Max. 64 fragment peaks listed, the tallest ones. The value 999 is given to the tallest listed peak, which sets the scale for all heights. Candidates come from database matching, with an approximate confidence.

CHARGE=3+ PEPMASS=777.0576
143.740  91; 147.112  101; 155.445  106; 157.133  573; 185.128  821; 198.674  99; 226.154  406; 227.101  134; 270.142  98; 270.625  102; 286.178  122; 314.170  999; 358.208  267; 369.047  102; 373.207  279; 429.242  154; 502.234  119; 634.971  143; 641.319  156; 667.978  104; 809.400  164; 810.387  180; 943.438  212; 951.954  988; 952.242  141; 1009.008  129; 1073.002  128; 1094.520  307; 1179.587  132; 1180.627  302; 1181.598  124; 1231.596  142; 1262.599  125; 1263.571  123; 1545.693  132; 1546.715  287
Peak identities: a2 157.13, b2 185.13, int(PK) 226.15, int(PE) 227.10, a3 286.18, b3 314.17, y3 358.21, y4 429.24, y6 641.32, y17-NH3^2 943.44, y17^2 951.95, y10 1094.52
Interpretation: LAELPEFQVAHPNNQPDAPKN, fairly high
Modified residues: none | Calculated mass: 2328.1499 Da | Error: +0.5 ppm | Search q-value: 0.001 | Observed mass: 2328.151 Da

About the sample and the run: The sample was obtained from Caenorhabditis elegans. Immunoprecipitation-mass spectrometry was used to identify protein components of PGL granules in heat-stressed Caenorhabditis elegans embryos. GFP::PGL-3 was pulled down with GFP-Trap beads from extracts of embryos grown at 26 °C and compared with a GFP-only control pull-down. Experimental condition: material: embryos; treatment: heat stress (26 °C); extract: GFP-Trap immunoprecipitation. Protease used: trypsin. Instrument: Orbitrap Exploris 480; fragmentation: HCD.